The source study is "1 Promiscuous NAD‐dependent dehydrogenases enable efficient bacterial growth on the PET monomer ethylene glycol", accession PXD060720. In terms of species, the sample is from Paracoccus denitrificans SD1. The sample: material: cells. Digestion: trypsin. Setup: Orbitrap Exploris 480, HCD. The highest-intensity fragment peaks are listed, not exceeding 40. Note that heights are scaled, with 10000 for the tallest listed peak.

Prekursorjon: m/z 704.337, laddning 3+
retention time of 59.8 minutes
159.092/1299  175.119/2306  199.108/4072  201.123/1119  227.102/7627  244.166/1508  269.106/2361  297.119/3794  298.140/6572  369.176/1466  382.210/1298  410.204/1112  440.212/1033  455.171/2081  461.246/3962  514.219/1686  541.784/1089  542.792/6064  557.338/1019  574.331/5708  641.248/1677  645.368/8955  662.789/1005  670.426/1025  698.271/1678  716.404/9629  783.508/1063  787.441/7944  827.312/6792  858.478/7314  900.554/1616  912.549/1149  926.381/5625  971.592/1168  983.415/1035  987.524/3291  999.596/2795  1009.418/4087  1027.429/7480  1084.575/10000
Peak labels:
175.119 → y1 +R
461.246 → y4 +NAT
574.331 → y5 +I
645.368 → y6 +A
716.404 → y7 +A
787.441 → y8 +A
858.478 → y9 +A
987.524 → y10 +E
1084.575 → y11 +P
542.792 → y11^2
269.106 → b2 +MH
455.171 → b4 +GE
641.248 → b5 +W
698.271 → b6 +G
827.312 → b7 +E
926.381 → b8 +V
1027.429 → b9 +T
514.219 → b9^2
662.789 → b12^2 +PEA
1009.418 → b9-H2O
199.108 → internal-TP
201.123 → internal-VT
227.102 → internal-PE
298.140 → internal-PEA
369.176 → internal-PEAA
440.212 → internal-PEAAA
159.092 → imm W
Proposed peptide: MHGEWGEVTPEAAAAINATR - near certain, 99%
Modified residues: none; Chemical formula: C90H139N27O30S; Bond coverage: 15 of 19; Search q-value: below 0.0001; Protein: S-adenosylmethionine:tRNA ribosyltransferase-isomerase (queA, A1AZN2); Neutral mass: 2109.989 Da